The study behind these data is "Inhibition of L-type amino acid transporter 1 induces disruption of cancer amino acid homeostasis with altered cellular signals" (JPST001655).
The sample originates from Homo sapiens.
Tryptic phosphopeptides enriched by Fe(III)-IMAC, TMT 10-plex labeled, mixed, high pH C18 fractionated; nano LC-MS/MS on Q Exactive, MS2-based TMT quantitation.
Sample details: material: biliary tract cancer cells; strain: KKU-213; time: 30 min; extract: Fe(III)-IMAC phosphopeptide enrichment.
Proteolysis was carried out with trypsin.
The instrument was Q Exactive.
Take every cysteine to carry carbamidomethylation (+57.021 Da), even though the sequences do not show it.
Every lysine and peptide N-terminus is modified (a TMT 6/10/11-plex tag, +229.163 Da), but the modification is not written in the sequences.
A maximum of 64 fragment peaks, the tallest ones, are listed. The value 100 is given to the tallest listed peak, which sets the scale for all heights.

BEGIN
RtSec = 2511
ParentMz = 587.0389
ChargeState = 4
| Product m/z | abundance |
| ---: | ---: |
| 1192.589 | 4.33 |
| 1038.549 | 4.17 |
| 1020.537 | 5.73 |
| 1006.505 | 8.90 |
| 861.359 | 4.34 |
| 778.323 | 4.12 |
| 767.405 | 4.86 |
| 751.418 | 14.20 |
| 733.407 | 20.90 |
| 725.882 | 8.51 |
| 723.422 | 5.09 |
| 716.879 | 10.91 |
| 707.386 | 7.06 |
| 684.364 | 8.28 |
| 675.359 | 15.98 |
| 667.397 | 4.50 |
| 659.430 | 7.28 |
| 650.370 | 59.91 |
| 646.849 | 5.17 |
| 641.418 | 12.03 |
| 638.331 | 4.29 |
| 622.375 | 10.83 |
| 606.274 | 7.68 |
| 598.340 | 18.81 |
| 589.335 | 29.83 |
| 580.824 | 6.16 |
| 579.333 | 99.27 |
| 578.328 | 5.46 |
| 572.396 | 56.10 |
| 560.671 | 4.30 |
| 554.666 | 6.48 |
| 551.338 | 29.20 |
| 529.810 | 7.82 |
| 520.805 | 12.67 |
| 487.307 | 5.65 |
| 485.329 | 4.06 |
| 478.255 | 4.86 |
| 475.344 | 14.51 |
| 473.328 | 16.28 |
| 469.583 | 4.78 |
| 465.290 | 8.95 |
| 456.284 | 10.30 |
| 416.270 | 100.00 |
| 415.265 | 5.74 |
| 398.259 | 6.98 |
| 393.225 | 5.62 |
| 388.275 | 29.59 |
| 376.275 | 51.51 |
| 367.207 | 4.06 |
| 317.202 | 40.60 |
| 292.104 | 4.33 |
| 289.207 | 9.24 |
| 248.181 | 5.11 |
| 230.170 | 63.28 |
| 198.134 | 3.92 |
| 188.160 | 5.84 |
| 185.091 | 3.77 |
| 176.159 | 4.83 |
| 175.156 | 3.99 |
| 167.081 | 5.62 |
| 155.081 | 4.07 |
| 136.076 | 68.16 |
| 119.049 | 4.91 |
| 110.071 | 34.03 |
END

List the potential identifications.
1. SVYATM(ox)GDHENRS(ph)PVK - 0.99

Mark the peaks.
{"110.071": "imm(H)", "136.076": "imm(Y)", "230.170": "whole tag", "289.207": "a1", "317.202": "b1", "376.275": "y1", "388.275": "a2", "398.259": "b2-H2O", "416.270": "b2", "456.284": "y6-H3PO4(2+)", "475.344": "y2", "520.805": "y7-H3PO4(2+)", "551.338": "a3", "572.396": "y3", "579.333": "b3", "589.335": "y8-H3PO4(2+)", "622.375": "a4", "641.418": "y4-H3PO4", "646.849": "y9-H3PO4(2+)", "650.370": "b4", "675.359": "y10-H3PO4(2+)", "723.422": "a5", "733.407": "b5-H2O", "751.418": "b5", "1006.505": "b8-CH4SO"}

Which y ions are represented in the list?
y1, y2 and y3.